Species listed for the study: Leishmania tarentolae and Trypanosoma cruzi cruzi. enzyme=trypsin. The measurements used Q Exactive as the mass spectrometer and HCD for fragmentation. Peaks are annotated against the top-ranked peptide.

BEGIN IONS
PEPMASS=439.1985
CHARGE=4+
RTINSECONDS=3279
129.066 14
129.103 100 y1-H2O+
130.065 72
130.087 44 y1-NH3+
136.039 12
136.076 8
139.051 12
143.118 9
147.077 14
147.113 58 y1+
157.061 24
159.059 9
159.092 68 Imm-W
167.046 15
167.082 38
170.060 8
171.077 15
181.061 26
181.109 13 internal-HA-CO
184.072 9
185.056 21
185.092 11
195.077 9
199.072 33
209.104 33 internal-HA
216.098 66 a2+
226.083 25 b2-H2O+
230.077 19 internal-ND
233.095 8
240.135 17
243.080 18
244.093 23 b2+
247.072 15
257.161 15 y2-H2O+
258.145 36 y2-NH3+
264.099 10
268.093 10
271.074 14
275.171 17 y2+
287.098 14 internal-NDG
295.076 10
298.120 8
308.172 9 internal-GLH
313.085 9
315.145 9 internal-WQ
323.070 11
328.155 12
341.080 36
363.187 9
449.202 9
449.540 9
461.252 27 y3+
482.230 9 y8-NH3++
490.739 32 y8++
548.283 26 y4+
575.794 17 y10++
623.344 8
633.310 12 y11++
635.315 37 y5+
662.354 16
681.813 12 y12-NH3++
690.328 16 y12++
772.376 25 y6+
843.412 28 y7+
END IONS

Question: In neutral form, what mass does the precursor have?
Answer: A neutral mass of 1752.765 Da follows from (m/z − 1.00728) × 4.

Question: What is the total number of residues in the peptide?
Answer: It has 15 residues.

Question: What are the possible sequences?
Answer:
#1 NEMNDGLHAHSSWQK 99%

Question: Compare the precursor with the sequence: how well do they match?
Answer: Computed m/z 439.1982, giving +0.6 ppm error.